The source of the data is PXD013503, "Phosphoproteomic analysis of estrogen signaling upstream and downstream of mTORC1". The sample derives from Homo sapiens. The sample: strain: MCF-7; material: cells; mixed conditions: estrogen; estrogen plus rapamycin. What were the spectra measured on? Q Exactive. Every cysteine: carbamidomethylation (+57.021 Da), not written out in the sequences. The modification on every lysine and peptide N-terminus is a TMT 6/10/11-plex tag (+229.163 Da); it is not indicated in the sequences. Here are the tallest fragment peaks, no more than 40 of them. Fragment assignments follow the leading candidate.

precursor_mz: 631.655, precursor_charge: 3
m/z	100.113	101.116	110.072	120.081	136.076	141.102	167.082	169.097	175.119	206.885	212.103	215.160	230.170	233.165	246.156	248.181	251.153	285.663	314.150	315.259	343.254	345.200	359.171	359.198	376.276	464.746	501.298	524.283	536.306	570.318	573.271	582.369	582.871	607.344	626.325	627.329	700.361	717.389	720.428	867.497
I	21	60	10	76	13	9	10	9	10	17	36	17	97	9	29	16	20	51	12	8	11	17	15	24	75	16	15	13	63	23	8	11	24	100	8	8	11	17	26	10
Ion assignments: [(607.344, "y3+"), (230.170, "intact tag"), (120.081, "immonium F"), (376.276, "y1+"), (536.306, "y2+"), (285.663, "b3-H3PO4++"), (212.103, "int(PN)"), (720.428, "y4+"), (359.198, "b4-H3PO4++"), (570.318, "b3-H3PO4+"), (251.153, "b2++"), (717.389, "b4-H3PO4+"), (464.746, "b6-H3PO4++"), (501.298, "b2+"), (359.171, "int(FPN)"), (867.497, "y5+")]
Possible sequences:
1) RDS[Phospho]FPNFLACK | secure, 99%
Formula: C76[13C]8H132N19[15N]2O24PS; Calculated monoisotopic mass: 1891.9422 Da; Share of listed intensity explained: 65%; Bonds covered: 6 of 10; Taxon: Homo sapiens